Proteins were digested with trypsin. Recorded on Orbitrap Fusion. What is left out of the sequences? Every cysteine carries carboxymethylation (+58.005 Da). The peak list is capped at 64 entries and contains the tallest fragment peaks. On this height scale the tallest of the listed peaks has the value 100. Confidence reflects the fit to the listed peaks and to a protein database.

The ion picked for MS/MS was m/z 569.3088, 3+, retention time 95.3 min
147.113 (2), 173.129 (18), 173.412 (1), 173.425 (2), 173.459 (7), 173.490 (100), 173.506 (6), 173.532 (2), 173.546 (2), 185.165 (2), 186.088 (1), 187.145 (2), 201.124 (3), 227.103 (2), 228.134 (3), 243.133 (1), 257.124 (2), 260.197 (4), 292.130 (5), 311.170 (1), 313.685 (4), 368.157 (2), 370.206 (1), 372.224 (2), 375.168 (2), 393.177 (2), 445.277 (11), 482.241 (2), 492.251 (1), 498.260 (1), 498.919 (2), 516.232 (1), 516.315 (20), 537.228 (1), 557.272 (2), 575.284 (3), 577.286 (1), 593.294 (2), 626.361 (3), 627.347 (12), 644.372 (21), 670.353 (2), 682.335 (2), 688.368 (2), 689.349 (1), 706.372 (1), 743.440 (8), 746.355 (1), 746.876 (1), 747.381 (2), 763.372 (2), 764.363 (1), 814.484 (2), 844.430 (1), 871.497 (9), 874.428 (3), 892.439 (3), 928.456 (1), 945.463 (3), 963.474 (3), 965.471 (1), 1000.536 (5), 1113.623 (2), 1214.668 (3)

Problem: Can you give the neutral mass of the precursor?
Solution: First m/z − 1.00728, then × 3: 1704.905 Da.

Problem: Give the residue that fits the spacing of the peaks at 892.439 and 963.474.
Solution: Between the peaks lies a gap of 71.035, matching alanine (A), for which the residue mass is 71.037.

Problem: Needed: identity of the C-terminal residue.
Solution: K, lysine.

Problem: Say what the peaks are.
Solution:
147.113	y1
260.197	y2
445.277	y4
516.315	y5
644.372	y6
743.440	y7
372.224	y7++
814.484	y8
871.497	y9
1000.536	y10
1113.623	y11
1214.668	y12
201.124	b2
492.251	b4
593.294	b5
706.372	b6
892.439	b8
963.474	b9
627.347	y6-NH3
575.284	b5-H2O
688.368	b6-H2O
689.349	b6-NH3
874.428	b8-H2O
945.463	b9-H2O
173.129	a2
186.088	int. GQ
228.134	int. VQ
243.133	int. LE
257.124	int. QAG
292.130	int. YQ
370.206	int. AVQA
375.168	int. YQT-H2O
393.177	int. YQT

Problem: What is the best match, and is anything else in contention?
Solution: SIYQTLEGAVQAGQLK (confidence 99%)

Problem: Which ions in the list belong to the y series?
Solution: y1, y2, y4, y5, y6, y7, y8, y9, y10, y11 and y12.